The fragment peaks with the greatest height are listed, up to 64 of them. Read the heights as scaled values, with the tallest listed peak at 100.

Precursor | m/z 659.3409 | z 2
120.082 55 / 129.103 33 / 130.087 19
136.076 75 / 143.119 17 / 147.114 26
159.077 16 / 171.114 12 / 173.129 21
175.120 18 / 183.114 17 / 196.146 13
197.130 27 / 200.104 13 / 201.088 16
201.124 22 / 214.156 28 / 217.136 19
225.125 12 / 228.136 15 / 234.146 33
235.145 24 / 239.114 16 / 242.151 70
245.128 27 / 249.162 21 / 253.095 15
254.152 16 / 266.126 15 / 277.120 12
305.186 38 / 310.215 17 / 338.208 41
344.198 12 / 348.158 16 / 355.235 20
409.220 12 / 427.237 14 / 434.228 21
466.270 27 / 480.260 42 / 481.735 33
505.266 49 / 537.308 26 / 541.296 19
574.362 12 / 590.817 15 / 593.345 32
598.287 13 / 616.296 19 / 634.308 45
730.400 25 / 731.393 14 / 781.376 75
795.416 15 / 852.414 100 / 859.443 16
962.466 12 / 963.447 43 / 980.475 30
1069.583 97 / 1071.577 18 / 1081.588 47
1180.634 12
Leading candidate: [Gln->pyro-Glu]-QIIQAFEAEASK, probability 0.99
Mods: cyclisation to pyroglutamate on the N-terminus | Precursor mass error: +4.6 ppm | Intensity explained: 56% | Cleavages seen: 10 of 11 | Observed mass: 1316.667 Da | Order not shown by the fragments: Q1-I2
Explained peaks: 147.114 y1, 234.146 y2, 305.186 y3, 434.228 y4, 505.266 y5, 634.308 y6, 781.376 y7, 852.414 y8, 980.475 y9, 225.125 b2, 338.208 b3, 466.270 b4, 537.308 b5, 129.103 y1-H2O, 130.087 y1-NH3, 616.296 y6-H2O, 962.466 y9-H2O, 963.447 y9-NH3, 481.735 y9-H2O++, 795.416 b7-H2O, 197.130 a2, 310.215 a3, 159.077 internal-AS, 200.104 internal-QA, 201.088 internal-EA, 214.156 internal-IQ-CO, 242.151 internal-IQ, 277.120 internal-FE, 348.158 internal-AFE, 355.235 internal-IIQ, 120.082 imm. F

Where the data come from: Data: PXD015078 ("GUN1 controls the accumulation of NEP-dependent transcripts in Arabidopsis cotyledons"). Sampled organism(s): Arabidopsis thaliana. Soluble proteins from ground 6 DAS seedlings in HEPES buffer, short SDS-PAGE, in-gel trypsin digestion; nanoLC on a 40 cm C18 column, 60 min gradient, Q Exactive HF DDA (top 30). The sample: strain: Col-0; genotype: wild type; material: seedlings (cotyledons); treatment: lincomycin; time: 6 days after sowing; extract: soluble protein fraction. Digestion enzyme: trypsin.